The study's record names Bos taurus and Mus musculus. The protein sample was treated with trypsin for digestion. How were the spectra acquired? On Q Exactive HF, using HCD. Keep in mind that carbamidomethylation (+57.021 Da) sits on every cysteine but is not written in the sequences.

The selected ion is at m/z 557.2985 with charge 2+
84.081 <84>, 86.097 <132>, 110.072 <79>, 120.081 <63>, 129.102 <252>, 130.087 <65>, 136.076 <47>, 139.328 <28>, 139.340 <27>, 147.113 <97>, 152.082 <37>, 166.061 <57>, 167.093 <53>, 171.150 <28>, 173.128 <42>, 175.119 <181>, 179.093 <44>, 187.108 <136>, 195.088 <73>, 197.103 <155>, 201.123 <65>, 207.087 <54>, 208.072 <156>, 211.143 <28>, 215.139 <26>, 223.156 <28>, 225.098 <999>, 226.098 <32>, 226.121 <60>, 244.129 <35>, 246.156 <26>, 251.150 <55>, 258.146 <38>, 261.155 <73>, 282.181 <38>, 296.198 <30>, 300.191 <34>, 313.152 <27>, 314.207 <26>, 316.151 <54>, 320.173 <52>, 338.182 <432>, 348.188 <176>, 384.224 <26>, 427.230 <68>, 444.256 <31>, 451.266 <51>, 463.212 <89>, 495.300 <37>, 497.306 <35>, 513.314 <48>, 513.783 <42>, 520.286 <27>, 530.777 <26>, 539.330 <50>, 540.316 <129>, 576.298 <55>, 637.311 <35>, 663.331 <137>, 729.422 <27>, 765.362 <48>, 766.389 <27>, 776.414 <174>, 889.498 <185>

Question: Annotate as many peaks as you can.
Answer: 225.098 b2, 338.182 b3, 129.102 y1-18, 889.498 y8, 348.188 y3, 776.414 y7, 197.103 a2, 663.331 y6, 86.097 imm(L/I), 147.113 y1, 463.212 y4, 84.081 imm(K-17), 110.072 imm(H), 261.155 y2, 201.123 LS internal, 130.087 y1-17, 576.298 y5, 251.150 HL internal, 316.151 SLD internal, 207.087 b2-18, 320.173 b3-18, 451.266 b4, 513.783 y9(2+), 173.128 LS-28 internal, 244.129 y2-17, 296.198 LLS-18 internal, 223.156 HL-28 internal, 520.286 b5-18, 314.207 LLS internal

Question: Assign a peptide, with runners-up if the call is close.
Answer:
1. SHLLSLDSNK - 0.99